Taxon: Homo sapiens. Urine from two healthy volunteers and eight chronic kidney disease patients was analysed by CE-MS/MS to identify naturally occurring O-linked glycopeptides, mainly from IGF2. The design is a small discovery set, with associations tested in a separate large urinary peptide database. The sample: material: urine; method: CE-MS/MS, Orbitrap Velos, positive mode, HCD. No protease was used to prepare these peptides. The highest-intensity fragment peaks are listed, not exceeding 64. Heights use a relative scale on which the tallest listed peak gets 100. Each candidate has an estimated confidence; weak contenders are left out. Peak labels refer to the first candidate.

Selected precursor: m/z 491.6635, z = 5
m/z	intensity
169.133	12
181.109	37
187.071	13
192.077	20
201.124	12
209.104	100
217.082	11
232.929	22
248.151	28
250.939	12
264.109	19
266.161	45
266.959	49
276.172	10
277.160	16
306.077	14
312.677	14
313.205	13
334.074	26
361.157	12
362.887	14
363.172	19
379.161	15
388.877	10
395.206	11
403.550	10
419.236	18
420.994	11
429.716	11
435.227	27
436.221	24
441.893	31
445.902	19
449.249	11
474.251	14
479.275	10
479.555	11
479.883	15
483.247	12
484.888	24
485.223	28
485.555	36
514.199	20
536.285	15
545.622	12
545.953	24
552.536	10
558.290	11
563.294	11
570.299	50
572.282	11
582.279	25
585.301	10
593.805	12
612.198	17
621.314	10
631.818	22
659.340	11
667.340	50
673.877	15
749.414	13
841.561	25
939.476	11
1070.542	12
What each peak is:
266.161: b2 +HK
395.206: b7++
445.902: b11+++
545.622: b14+++ +LGE
939.476: b16++ +EN
248.151: b2-H2O
563.294: b5-H2O
659.340: b11-H2O++
Match: HKSEVAHRFKDLGEENFKALV (0.90)
Elemental formula: C110H172N32O32 | Calculated mass: 2453.2815 Da | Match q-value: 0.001 | Measured neutral mass: 2453.281 Da | Order taken from the database: H1-K2, S3-H7, R8-D11, L12-E14, E15-N16, F17-V21